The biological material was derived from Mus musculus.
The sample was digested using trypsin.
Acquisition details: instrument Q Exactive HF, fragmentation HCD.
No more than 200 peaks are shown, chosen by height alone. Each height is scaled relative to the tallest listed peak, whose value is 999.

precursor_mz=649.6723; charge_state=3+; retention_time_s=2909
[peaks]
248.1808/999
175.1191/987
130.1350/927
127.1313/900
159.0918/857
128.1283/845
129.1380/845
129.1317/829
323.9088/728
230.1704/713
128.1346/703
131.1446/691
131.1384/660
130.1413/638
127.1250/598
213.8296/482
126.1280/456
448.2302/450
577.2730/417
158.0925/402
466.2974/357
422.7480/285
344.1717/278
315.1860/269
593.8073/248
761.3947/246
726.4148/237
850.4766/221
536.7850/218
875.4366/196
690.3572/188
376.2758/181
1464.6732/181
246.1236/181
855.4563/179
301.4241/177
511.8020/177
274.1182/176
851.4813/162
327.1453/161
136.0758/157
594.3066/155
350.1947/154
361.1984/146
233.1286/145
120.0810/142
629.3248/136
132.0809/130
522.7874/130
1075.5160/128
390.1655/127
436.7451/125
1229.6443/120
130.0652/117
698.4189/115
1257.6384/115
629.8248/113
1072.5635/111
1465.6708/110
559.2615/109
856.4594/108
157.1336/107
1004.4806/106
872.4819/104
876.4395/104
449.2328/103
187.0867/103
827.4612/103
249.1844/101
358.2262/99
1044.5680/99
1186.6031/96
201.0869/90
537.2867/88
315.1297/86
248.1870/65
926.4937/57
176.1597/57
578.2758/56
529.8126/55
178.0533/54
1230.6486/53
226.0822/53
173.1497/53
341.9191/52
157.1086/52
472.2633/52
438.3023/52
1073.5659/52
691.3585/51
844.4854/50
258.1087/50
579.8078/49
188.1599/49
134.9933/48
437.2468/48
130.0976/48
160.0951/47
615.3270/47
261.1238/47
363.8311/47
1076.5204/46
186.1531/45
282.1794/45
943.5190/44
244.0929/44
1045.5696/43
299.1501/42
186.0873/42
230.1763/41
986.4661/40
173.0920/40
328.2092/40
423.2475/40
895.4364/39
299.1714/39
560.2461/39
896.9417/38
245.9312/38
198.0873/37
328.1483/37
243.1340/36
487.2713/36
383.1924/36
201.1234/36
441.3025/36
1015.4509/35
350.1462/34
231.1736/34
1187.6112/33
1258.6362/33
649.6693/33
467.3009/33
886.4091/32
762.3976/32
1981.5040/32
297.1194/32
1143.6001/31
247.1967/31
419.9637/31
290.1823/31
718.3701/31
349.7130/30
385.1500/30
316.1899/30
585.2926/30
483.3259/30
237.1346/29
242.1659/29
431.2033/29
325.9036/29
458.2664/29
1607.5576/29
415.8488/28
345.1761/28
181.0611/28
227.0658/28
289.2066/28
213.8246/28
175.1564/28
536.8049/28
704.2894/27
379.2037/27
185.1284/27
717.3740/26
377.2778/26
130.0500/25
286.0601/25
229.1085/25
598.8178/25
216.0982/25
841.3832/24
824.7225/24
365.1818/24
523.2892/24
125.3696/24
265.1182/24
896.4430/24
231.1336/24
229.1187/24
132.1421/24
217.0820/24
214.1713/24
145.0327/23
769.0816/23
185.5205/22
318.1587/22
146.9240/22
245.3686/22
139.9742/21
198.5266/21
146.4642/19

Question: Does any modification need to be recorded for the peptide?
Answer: Yes. Modification(s): a TMT 6/10/11-plex tag on the N-terminus.

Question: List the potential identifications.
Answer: {"[TMT6plex]-PRPYEAENAIESWR": 0.99}

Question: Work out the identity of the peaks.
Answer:
* 175.1191 = y(1)
* 130.1350 = tag reporter
* 127.1313 = tag reporter
* 159.0918 = Imm-W
* 128.1283 = tag reporter
* 129.1380 = tag reporter
* 129.1317 = tag reporter
* 230.1704 = tag ion
* 128.1346 = tag reporter
* 131.1446 = tag reporter
* 131.1384 = tag reporter
* 130.1413 = tag reporter
* 127.1250 = tag reporter
* 126.1280 = tag reporter
* 448.2302 = y(3)
* 577.2730 = y(4)
* 158.0925 = y(1)-17
* 466.2974 = b(2)-17
* 344.1717 = y(2)-17
* 593.8073 = b(8)(2+)
* 761.3947 = y(6)
* 726.4148 = b(4)-17
* 536.7850 = b(7)(2+)
* 875.4366 = y(7)
* 690.3572 = y(5)
* 1464.6732 = y(12)
* 246.1236 = int(SW-28)
* 855.4563 = b(5)-17
* 274.1182 = int(SW)
* 136.0758 = Imm-Y
* 594.3066 = b(8)(2+) 13C
* 361.1984 = y(2)
* 233.1286 = int(PY-28)
* 629.3248 = b(9)(2+)
* 1075.5160 = y(9)
* 390.1655 = int(PYE)
* 436.7451 = b(5)(2+)
* 1229.6443 = a(9)
* 1257.6384 = b(9)
* 629.8248 = b(9)(2+) 13C
* 1072.5635 = b(7)
* 1465.6708 = y(12) 13C
* 559.2615 = y(4)-18
* 856.4594 = b(5)-17 13C
* 157.1336 = int(AI-28)
* 1004.4806 = y(8)
* 872.4819 = b(5)
* 876.4395 = y(7) 13C
* 449.2328 = y(3) 13C
* 1044.5680 = a(7)
* 1186.6031 = b(8)
* 201.0869 = int(EA)
* 537.2867 = b(7)(2+) 13C
* 315.1297 = int(AEN)
* 926.4937 = b(6)-17
* 578.2758 = y(4) 13C
* 1230.6486 = a(9) 13C
* 226.0822 = int(EN-18)
* 157.1086 = y(1)-18
* 472.2633 = b(6)(2+)
* 1073.5659 = b(7) 13C
* 691.3585 = y(5) 13C
* 844.4854 = a(5)
* 437.2468 = b(5)(2+) 13C
* 160.0951 = Imm-W 13C
* 261.1238 = int(PY)
* 1076.5204 = y(9) 13C
* 282.1794 = b(3)-17(2+)
* 943.5190 = b(6)
* 244.0929 = int(EN)
* 1045.5696 = a(7) 13C
* 186.0873 = int(NA)
* 986.4661 = y(8)-18
* 173.0920 = int(EA-28)
* 299.1714 = int(NAI)
* 560.2461 = y(4)-17
* 243.1340 = int(IE)
* 231.1736 = tag ion 13C
* 1187.6112 = b(8) 13C
* 1258.6362 = b(9) 13C
* 649.6693 = precursor(3+)
* 467.3009 = b(2)-17 13C
* 762.3976 = y(6) 13C
* 297.1194 = int(AEN-18)
* 585.2926 = b(8)-17(2+)
* 483.3259 = b(2)
* 242.1659 = b(2)(2+)
* 431.2033 = y(3)-17
* 345.1761 = y(2)-17 13C
* 704.2894 = int(PYEAEN)
* 185.1284 = int(AI)
* 216.0982 = int(EN-28)
* 132.1421 = tag reporter 13C
* 217.0820 = int(ES)

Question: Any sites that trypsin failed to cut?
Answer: No site was missed.

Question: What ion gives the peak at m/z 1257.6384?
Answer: The ion b(9) accounts for m/z 1257.6384: the first 9 residues (PRPYEAENA), charge 1+.

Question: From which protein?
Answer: F-actin-capping protein subunit alpha-2 (Capza2, P47754), residues 108 to 121.

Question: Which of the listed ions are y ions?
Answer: y1, y2, y3, y4, y5, y6, y7, y8, y9 and y12.